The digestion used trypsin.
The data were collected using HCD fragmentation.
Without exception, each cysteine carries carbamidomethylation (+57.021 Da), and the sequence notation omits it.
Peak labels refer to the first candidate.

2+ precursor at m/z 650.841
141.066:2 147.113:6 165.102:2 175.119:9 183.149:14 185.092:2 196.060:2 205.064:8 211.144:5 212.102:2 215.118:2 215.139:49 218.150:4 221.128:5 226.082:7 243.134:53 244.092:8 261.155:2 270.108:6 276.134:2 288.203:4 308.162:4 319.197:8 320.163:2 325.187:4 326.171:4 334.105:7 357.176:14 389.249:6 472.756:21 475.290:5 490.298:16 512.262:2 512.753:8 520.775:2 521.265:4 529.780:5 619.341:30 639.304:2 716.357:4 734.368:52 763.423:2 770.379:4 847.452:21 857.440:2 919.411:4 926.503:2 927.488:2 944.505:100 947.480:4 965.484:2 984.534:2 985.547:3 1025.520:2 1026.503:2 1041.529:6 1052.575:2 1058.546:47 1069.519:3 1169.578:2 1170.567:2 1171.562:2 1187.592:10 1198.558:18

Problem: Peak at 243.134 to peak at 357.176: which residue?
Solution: With a residue mass of 114.043, asparagine (N) matches the gap of 114.042.

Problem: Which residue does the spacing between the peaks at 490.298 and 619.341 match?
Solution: For a gap of 129.043, the match is glutamate (E), with residue mass 129.043.

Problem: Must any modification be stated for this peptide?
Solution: No, none to report.

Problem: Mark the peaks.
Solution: 175.119 y1, 288.203 y2, 389.249 y3, 490.298 y4, 619.341 y5, 734.368 y6, 847.452 y7, 944.505 y8, 472.756 y8²⁺, 1058.546 y9, 529.780 y9²⁺, 1187.592 y10, 243.134 b2, 357.176 b3, 716.357 y6-H2O, 1041.529 y9-NH3, 520.775 y9-H2O²⁺, 521.265 y9-NH3²⁺, 1169.578 y10-H2O, 1170.567 y10-NH3, 215.139 a2, 183.149 int. PI-CO, 211.144 int. PI, 212.102 int. NP, 226.082 int. EN-H2O, 244.092 int. EN, 325.187 int. NPI, 326.171 int. PID, 1171.562 y10-NH3 iso1

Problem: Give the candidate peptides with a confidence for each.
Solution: IENPIDETTLR (confidence 0.99)

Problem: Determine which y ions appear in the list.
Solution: y1, y2, y3, y4, y5, y6, y7, y8, y9 and y10.

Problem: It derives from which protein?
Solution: NolG efflux transporter (nolG, Q6MM46, Bdellovibrio bacteriovorus), residues 218 to 228.

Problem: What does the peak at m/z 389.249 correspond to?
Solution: You are looking at y3 at m/z 389.249, which corresponds to the last 3 residues (TLR), charge 1+.

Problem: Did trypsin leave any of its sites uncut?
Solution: No missed cleavages.